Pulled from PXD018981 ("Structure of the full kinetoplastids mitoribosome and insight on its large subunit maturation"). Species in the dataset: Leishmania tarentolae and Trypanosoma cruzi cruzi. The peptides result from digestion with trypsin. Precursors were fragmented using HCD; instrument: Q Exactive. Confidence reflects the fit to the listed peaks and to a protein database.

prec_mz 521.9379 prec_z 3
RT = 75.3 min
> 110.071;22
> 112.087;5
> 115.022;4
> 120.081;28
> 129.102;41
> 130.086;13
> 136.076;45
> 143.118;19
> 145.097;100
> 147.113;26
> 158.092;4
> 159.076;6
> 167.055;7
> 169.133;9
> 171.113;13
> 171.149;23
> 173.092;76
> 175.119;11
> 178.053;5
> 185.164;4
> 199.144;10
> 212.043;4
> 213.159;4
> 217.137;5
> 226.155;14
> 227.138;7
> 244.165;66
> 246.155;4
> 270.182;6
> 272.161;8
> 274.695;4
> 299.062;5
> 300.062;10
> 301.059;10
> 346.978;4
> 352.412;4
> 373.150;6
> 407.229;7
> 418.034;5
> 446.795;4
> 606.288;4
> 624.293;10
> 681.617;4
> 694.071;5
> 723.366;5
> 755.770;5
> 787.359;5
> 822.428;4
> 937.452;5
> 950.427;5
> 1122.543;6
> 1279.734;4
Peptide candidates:
#1 TAVVAANHMVYYPK [confident, 99%]
Modified residues: none; Chemical formula: C72H110N18O19S; Calculated monoisotopic mass: 1562.7915 Da; Intensity explained: 72%; Bonds covered: 7 of 13; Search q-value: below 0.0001; Precursor neutral mass: 1562.792 Da; Residues the ladder does not order: T1-A2, V4-A5, A6-N7, H8-Y11
Ion assignments: 110.071: immonium H | 129.102: y1-18 | 130.086: y1-17 | 136.076: immonium Y | 143.118: int. AV-28 | 145.097: a2 | 147.113: y1 | 171.113: int. AV | 171.149: int. VV-28 | 173.092: b2 | 199.144: int. VV | 226.155: y2-18 | 227.138: y2-17 | 244.165: y2 | 270.182: int. AVV | 272.161: b3 | 407.229: y3 | 723.366: y13-17^2 | 937.452: y7 | 1122.543: y9